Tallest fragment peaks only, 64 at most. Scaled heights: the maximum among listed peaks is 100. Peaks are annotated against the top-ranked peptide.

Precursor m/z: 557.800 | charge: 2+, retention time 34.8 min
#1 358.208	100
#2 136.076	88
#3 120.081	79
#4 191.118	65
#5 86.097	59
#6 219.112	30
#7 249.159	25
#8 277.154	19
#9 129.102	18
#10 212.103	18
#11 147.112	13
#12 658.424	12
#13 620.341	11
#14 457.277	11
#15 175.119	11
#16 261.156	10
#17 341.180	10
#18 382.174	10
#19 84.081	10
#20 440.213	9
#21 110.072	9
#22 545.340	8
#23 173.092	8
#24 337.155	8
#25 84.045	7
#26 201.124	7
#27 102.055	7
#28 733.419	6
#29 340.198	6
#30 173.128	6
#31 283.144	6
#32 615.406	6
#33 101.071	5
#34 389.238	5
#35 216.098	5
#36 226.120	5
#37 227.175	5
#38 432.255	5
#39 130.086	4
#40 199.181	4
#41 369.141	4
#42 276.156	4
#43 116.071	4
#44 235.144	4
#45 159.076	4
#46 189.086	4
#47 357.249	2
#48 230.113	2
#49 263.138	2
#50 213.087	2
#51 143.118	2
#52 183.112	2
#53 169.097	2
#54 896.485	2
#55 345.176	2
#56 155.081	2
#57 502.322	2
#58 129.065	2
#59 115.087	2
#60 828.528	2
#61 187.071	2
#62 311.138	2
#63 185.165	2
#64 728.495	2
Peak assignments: 358.208 is y3, 136.076 is Imm-Y, 120.081 is Imm-F, 191.118 is a2, 86.097 is Imm-L/I, 219.112 is b2, 249.159 is int. YL-CO, 277.154 is int. YL, 129.102 is y1-H2O, 212.103 is int. PN, 147.112 is y1, 620.341 is y5, 457.277 is y4, 261.156 is y2, 341.180 is y3-NH3, 382.174 is b3, 84.081 is Imm-K-NH3, 733.419 is y6, 340.198 is y3-H2O, 283.144 is int. FY-CO, 130.086 is y1-NH3, 235.144 is int. YV-CO, 263.138 is int. YV, 896.485 is y7, 311.138 is int. FY
Likeliest peptide: AFYLYVPNK
Estimated confidence: very strong
Other possibilities: none in contention
Mods: none; Backbone bonds with an ion: 7 of 8; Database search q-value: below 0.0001; Stretches of unproven order: A1-F2

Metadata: Digestion was done with trypsin. Spectrometer: Q Exactive.